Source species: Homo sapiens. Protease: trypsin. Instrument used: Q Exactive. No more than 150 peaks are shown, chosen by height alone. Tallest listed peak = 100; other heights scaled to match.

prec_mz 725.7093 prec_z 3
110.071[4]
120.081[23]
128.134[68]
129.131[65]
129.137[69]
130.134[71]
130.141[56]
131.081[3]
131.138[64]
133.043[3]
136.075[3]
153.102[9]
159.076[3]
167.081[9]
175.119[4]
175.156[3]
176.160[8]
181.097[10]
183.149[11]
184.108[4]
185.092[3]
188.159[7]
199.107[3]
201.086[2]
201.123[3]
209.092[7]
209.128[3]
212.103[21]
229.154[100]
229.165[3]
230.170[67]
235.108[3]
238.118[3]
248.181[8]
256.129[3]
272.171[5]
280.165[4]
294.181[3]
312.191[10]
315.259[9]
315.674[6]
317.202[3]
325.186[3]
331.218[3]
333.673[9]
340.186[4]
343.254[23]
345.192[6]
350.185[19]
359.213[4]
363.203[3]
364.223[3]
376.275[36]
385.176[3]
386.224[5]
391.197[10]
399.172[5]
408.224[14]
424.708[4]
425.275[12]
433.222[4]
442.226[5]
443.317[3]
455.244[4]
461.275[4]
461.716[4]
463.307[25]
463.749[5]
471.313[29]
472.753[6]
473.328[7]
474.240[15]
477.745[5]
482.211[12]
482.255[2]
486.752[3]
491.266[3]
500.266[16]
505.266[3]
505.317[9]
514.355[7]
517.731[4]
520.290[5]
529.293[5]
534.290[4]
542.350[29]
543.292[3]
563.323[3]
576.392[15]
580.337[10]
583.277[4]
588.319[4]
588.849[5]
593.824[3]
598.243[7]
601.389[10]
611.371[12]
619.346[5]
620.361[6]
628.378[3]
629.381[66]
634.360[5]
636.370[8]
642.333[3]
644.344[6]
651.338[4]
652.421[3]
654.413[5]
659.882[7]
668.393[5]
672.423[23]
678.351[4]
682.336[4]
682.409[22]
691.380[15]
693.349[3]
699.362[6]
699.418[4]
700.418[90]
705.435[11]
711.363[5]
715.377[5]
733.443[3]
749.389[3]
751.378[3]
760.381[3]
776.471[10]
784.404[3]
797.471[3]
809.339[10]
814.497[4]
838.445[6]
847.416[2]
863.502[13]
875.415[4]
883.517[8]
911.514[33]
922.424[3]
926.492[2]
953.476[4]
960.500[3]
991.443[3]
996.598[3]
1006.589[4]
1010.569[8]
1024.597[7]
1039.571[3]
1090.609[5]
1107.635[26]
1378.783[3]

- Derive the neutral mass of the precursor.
  Taking the proton mass 1.00728 off the m/z and then multiplying by 3 gives 2174.106 Da.

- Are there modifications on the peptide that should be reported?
  Yes, the peptide is modified: a TMT 6/10/11-plex tag on the N-terminus, phosphorylation on S4 and a TMT 6/10/11-plex tag on K15.

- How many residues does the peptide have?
  It has 15 residues.

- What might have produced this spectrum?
  [TMT6plex]-EDRS[Phospho]PSAIFSAELSK[TMT6plex]
Confidence in the match: high, 99%

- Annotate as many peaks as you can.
  120.081 imm. F, 128.134 reporter ion, 129.131 reporter ion, 129.137 reporter ion, 130.134 reporter ion, 130.141 reporter ion, 131.138 reporter ion, 230.170 intact tag, 315.674 b3 2+, 331.218 a1, 350.185 b4-H3PO4 2+, 359.213 b1, 376.275 y1, 399.172 b4 2+, 442.226 b6-H3PO4 2+, 463.307 y2, 474.240 b2, 477.745 b7-H3PO4 2+, 482.211 b6-H2O 2+, 517.731 b7-H2O 2+, 534.290 b8-H3PO4 2+, 576.392 y3, 583.277 b8 2+, 588.849 y9-H2O 2+, 651.338 b10-H3PO4 2+, 699.362 b4-H3PO4, 705.435 y4, 751.378 b12-H3PO4 2+, 776.471 y5, 863.502 y6, 1010.569 y7, 1378.783 y11

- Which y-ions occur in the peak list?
  y1, y2, y3, y4, y5, y6, y7 and y11.